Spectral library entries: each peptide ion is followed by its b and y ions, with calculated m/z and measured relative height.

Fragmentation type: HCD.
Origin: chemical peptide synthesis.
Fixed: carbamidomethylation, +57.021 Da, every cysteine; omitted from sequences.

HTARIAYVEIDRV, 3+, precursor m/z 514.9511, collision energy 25
118.0863	132 "y1";
233.6297	25 "b4^2+";
239.1139	173 "b2";
274.1874	162 "y2";
316.1741	17 "y5^2+";
325.6903	152 "b6^2+";
365.7083	64 "y6^2+";
389.2143	64 "y3";
407.2219	264 "b7^2+";
447.2400	39 "y7^2+";
456.7561	367 "b8^2+";
502.2984	203 "y4";
521.2775	225 "b9^2+";
577.8195	31 "b10^2+";
617.3511	19 "y10^2+";
631.3409	350 "y5";
635.3329	121 "b11^2+";
650.3733	43 "b6";
652.8697	483 "y11^2+";
703.3936	999 "y12^2+";
713.3835	22 "b12^2+";
730.4094	82 "y6";
813.4366	127 "b7";
893.4727	40 "y7";
912.5050	68 "b8"

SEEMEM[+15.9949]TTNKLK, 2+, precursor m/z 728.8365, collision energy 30
147.1128	360 "y1";
217.0819	999 "b2";
260.1969	277 "y2";
346.1245	992 "b3";
388.2918	119 "y3";
426.2364	30 "y7^2+";
477.1650	178 "b4";
490.7577	88 "y8^2+";
502.3347	156 "y4";
556.2780	375 "y9^2+";
603.3824	163 "y5";
606.2076	110 "b5";
620.7993	687 "y10^2+";
685.3206	125 "y11^2+";
704.4301	446 "y6";
753.2430	41 "b6";
851.4655	463 "y7";
854.2906	33 "b7";
980.5081	615 "y8";
1069.3812	31 "b9";
1111.5486	406 "y9";
1197.4762	32 "b10";
1240.5912	299 "y10";
1310.5603	248 "b11"

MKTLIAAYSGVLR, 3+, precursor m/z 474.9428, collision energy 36
175.1190	604 "y1";
288.2030	152 "y2";
361.1904	63 "b3";
387.2714	92 "y3";
444.2929	561 "y4";
474.2745	451 "b4";
475.2769	195 "y9^2+";
531.3250	999 "y5";
658.3956	76 "b6";
694.3882	375 "y6";
765.4254	151 "y7";
836.4625	150 "y8"

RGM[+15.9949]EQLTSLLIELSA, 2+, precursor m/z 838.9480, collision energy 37
177.0870	250 "y2";
290.1711	67 "y3";
416.7027	135 "b7^2+";
460.2187	63 "b8^2+";
490.2079	45 "b4";
516.7607	93 "b9^2+";
573.3028	78 "b10^2+";
618.2664	159 "b5";
731.3505	173 "b6";
832.3982	116 "b7";
919.4302	465 "b8";
1032.5143	999 "b9";
1145.5983	856 "b10";
1258.6824	98 "b11";
1387.7250	121 "b12"

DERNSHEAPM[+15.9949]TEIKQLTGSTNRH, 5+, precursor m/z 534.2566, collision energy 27
156.0768	999 "y1";
245.0768	120 "b2";
264.1379	142 "y4^2+";
307.6539	129 "y5^2+";
336.1646	216 "y6^2+";
370.1595	212 "b6^2+";
381.2073	46 "y10^3+";
386.6884	148 "y7^2+";
395.1647	48 "b10^3+";
418.9019	246 "y11^3+";
426.2208	237 "y3";
434.6808	378 "b7^2+";
443.2305	61 "y8^2+";
470.1994	486 "b8^2+";
507.2598	176 "y9^2+";
571.3073	262 "y10^2+";
576.9614	446 "y15^3+";
592.2435	163 "b10^2+";
594.9407	126 "b15^3+";
600.6404	145 "y16^3+";
627.8493	128 "y11^2+";
632.6354	158 "b16^3+";
666.3179	90 "b17^3+";
671.3220	513 "y6";
707.2886	312 "b12^2+";
714.3358	104 "b19^3+";
742.8944	116 "y13^2+";
763.8306	162 "b13^2+";
772.3696	228 "y7";
827.8781	172 "b14^2+";
939.3915	94 "b8"

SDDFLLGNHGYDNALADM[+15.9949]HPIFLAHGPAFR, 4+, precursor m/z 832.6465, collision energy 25
175.1190	50 "y1";
203.0663	166 "b2";
318.0932	410 "b3";
342.6824	253 "y6^2+";
378.2010	34 "y7^2+";
454.9192	40 "y12^3+";
465.1616	309 "b4";
490.2773	146 "y4";
503.9310	234 "y13^3+";
508.2773	23 "y9^2+";
542.2733	43 "y14^3+";
547.2987	360 "y5";
565.9523	156 "y15^3+";
578.2457	358 "b5";
603.6470	210 "y16^3+";
610.2725	20 "b11^2+";
613.3456	245 "y11^2+";
627.3260	72 "y17^3+";
665.3403	97 "y18^3+";
667.7860	23 "b12^2+";
681.8751	140 "y12^2+";
684.3576	161 "y6";
691.3297	195 "b6";
703.6827	66 "y19^3+";
724.8075	136 "b13^2+";
755.3928	233 "y13^2+";
755.3947	233 "y7";
760.3260	500 "b14^2+";
777.0443	53 "y21^3+";
812.9063	503 "y14^2+";
822.7306	200 "y22^3+";
848.4249	999 "y15^2+";
852.3867	50 "b16^2+";
860.7449	100 "y23^3+";
868.4788	20 "y8";
879.7520	921 "y24^3+";
882.0760	20 "b24^3+";
904.9669	445 "y16^2+";
909.9001	19 "b17^2+";
917.4467	789 "y25^3+";
927.7624	129 "b25^3+";
940.4854	49 "y17^2+";
946.7695	84 "b26^3+";
955.1414	435 "y26^3+";
997.5069	73 "y18^2+";
999.4531	31 "b9";
1004.1642	157 "y27^3+";
1015.5472	30 "y9";
1042.5065	227 "y28^3+";
1051.9473	41 "b19^2+";
1055.0204	52 "y19^2+";
1056.4745	27 "b10";
1080.8489	18 "y29^3+";
1136.5520	18 "y20^2+";
1165.0627	51 "y21^2+";
1219.5378	38 "b11";
1225.6841	75 "y11";
1230.5499	31 "b22^2+";
1287.0919	29 "b23^2+";
1322.6105	82 "b24^2+";
1334.5648	42 "b12";
1448.6077	24 "b13";
1519.6448	84 "b14";
1632.7289	26 "b15";
1818.7930	28 "b17"

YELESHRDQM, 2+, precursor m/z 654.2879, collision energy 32
293.1132	999 "b2";
387.1716	155 "y6^2+";
406.1973	125 "b3";
451.6929	59 "y7^2+";
508.2349	378 "y8^2+";
515.7331	45 "b8^2+";
535.2399	24 "b4";
549.2449	221 "y4";
572.7562	160 "y9^2+";
579.7623	92 "b9^2+";
686.3039	300 "y5";
773.3359	811 "y6";
902.3785	771 "y7";
1015.4626	956 "y8";
1030.4589	37 "b8";
1144.5051	148 "y9"

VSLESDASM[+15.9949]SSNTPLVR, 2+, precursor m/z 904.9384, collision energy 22
175.1190	423 "y1";
429.2344	315 "b4";
484.3242	999 "y4";
755.3461	401 "y14^2+";
789.3625	507 "b8";
811.8881	524 "y15^2+";
873.4789	329 "y8";
1020.5143	553 "y9";
1107.5463	753 "y10";
1178.5834	494 "y11";
1224.5049	330 "b12";
1293.6104	394 "y12";
1325.5526	661 "b13";
1380.6423	835 "y13";
1634.7578	326 "b16"

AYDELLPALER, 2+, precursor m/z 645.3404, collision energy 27
175.1190	28 "y1";
235.1077	110 "b2";
293.1714	10 "y5^2+";
304.1616	19 "y2";
349.7134	3 "y6^2+";
350.1347	134 "b3";
417.2456	11 "y3";
479.1772	108 "b4";
488.2827	19 "y4";
585.3355	999 "y5";
592.2613	126 "b5";
698.4196	367 "y6";
705.3454	42 "b6";
811.5036	168 "y7";
873.4352	2 "b8";
940.5462	87 "y8";
1055.5731	229 "y9";
1218.6365	1 "y10"

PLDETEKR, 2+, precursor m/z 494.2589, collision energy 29
175.1190	253 "y1";
211.1441	254 "b2";
303.2139	159 "y2";
326.1711	134 "b3";
445.7325	172 "y7^2+";
533.3042	149 "y4";
662.3468	169 "y5";
777.3737	999 "y6";
890.4578	465 "y7"

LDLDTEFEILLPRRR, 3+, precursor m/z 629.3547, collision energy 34
175.1190	712 "y1";
229.1183	879 "b2";
292.6906	30 "y4^2+";
331.2201	31 "y2";
342.2024	53 "b3";
349.2326	49 "y5^2+";
405.7747	45 "y6^2+";
457.2293	60 "b4";
462.3167	202 "y7^2+";
526.8380	155 "y8^2+";
558.2770	10 "b5";
584.3740	34 "y4";
600.3722	551 "y9^2+";
664.8935	353 "y10^2+";
697.4580	13 "y5";
715.4174	999 "y11^2+";
772.9308	865 "y12^2+";
778.4219	12 "b13^2+";
810.5421	8 "y6";
829.4728	641 "y13^2+";
856.4725	8 "b14^2+";
886.9863	474 "y14^2+"

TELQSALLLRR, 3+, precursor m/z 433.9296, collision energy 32
175.1190	131 "y1";
222.6557	2 "y3^2+";
231.0975	244 "b2";
279.1977	13 "y4^2+";
331.2201	9 "y2";
335.7398	22 "y5^2+";
344.1816	10 "b3";
371.2583	38 "y6^2+";
414.7743	243 "y7^2+";
444.3041	17 "y3";
478.8036	362 "y8^2+";
535.3456	999 "y9^2+";
557.3882	21 "y4";
599.8669	226 "y10^2+";
670.4722	16 "y5";
741.5094	11 "y6";
828.5414	38 "y7";
956.6000	3 "y8"

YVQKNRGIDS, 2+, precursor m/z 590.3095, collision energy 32
221.0768	86 "y2";
263.1390	185 "b2";
391.1976	73 "b3";
395.2143	42 "y7^2+";
395.2219	42 "b6^2+";
423.7327	34 "b7^2+";
459.2436	281 "y8^2+";
480.2747	87 "b8^2+";
508.7778	300 "y9^2+";
537.7881	461 "b9^2+";
547.2834	126 "y5";
661.3264	333 "y6";
789.4213	584 "y7";
789.4366	584 "b6";
917.4799	999 "y8";
959.5421	33 "b8";
1016.5483	73 "y9"

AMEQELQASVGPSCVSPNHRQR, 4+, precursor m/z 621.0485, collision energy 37
175.1190	102 "y1";
203.0849	111 "b2";
303.1775	46 "y2";
332.1275	40 "b3";
404.2202	68 "y6^2+";
446.5546	121 "y11^3+";
447.7363	97 "y7^2+";
459.2786	12 "y3";
460.1860	42 "b4";
465.5617	28 "y12^3+";
497.2705	114 "y8^2+";
577.2858	215 "y9^2+";
589.2286	153 "b5";
596.3375	24 "y4";
620.8018	351 "y10^2+";
669.3282	601 "y11^2+";
697.8389	999 "y12^2+";
702.3127	105 "b6";
747.3732	251 "y13^2+";
790.8892	237 "y14^2+";
807.4332	29 "y6";
826.4077	292 "y15^2+";
830.3713	58 "b7";
890.4370	51 "y16^2+";
894.4653	23 "y7";
901.4084	32 "b8";
946.9790	20 "y17^2+";
988.4404	18 "b9";
1011.5003	17 "y18^2+"